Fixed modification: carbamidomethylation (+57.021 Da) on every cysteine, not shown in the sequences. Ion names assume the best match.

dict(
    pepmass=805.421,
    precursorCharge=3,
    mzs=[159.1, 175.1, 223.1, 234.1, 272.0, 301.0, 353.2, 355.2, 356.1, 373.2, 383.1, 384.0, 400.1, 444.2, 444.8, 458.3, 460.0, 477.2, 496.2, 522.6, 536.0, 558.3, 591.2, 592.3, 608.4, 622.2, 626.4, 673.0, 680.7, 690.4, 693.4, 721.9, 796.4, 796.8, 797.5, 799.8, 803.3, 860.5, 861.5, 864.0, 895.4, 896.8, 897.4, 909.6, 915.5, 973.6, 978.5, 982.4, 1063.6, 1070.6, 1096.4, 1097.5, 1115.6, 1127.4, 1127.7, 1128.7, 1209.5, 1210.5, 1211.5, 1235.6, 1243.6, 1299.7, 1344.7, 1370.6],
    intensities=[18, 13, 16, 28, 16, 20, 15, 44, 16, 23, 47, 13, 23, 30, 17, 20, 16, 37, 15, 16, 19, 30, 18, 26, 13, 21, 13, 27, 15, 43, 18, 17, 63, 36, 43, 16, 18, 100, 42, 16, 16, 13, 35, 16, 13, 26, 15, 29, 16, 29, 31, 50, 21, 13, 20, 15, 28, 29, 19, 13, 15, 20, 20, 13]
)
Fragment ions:
175.1  y1
223.1  a2 or y4^2+
355.2  y3-H2O
373.2  y3
444.2  y4
458.3  b8^2+
477.2  b4-NH3
536.0  y10^2+
558.3  b10^2+
591.2  y5
673.0  b13^2+
690.4  y6
803.3  y7
860.5  y8
861.5  y8 M+1
897.4  y18^2+
915.5  b8
973.6  y9
1115.6  b10
1127.7  y11
1128.7  y11 M+1
1299.7  y13
1344.7  b13
1370.6  y14
Potential peptides:
1. HIKDQPPVEAGDGPIGLVM(ox)APTR (99%)
PTMs: oxidation on M19
Elemental formula: C105H172N30O33S
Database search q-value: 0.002
Neutral mass: 2413.241 Da
Order not fixed by the main ion series: H1-Q5, P6-V8, G11-D12, P21-T22

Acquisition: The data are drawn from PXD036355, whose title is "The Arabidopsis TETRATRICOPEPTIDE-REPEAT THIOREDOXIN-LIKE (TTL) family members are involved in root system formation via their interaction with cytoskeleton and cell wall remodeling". The material is from Arabidopsis thaliana. Experimental condition: material: seedlings (2-week-old); extract: anti-GFP immunoprecipitate. Peptides were generated by digestion with trypsin. What were the spectra measured on? Orbitrap Fusion. Fragment masses are of low resolution, good to about 0.5 m/z.